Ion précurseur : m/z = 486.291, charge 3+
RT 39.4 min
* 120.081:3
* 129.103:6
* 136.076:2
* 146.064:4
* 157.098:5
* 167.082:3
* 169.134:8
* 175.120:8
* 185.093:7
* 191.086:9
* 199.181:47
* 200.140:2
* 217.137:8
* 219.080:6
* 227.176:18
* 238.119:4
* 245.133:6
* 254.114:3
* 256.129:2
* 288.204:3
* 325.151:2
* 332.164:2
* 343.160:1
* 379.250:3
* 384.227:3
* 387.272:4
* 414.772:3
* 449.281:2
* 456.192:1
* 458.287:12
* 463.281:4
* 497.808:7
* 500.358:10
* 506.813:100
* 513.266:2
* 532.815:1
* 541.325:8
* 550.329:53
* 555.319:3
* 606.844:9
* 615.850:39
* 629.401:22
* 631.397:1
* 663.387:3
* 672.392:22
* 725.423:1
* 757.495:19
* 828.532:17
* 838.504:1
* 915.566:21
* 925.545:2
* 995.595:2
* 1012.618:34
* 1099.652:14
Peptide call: ILMSPSAKELVLR
Assignment confidence: 0.99
Other candidates: none in contention
Formula: C65H117N17O18S | Monoisotopic mass: 1455.8483 Da | Intensity explained: 92% | Backbone bonds with an ion: 12 of 12 | Taxon: Homo sapiens | Observed mass: 1455.851 Da | Residues whose order the peaks leave open: none
Annotated peaks: 157.098 (internal SP-CO) | 167.082 (internal SP-H2O) | 175.120 (y1) | 185.093 (internal SP) | 191.086 (internal MS-CO) | 199.181 (a2) | 200.140 (internal AK) | 217.137 (internal LM-CO) | 219.080 (internal MS) | 227.176 (b2) | 238.119 (internal PSA-H2O) | 245.133 (internal LM) | 256.129 (internal PSA) | 288.204 (y2) | 332.164 (internal LMS) | 343.160 (internal SPSA) | 379.250 (y6 2+) | 384.227 (internal PSAK) | 387.272 (y3) | 414.772 (y7 2+) | 449.281 (y8-H2O 2+) | 458.287 (y8 2+) | 497.808 (y9-H2O 2+) | 500.358 (y4) | 506.813 (y9 2+) | 513.266 (internal PSAKE) | 541.325 (y10-H2O 2+) | 550.329 (y10 2+) | 606.844 (y11-H2O 2+) | 615.850 (y11 2+) | 629.401 (y5) | 663.387 (y12-H2O 2+) | 672.392 (y12 2+) | 757.495 (y6) | 828.532 (y7) | 915.566 (y8) | 995.595 (y9-NH3) | 1012.618 (y9) | 1099.652 (y10)

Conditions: Sample from Homo sapiens. The peptides result from digestion with trypsin. Ions fragmented via HCD.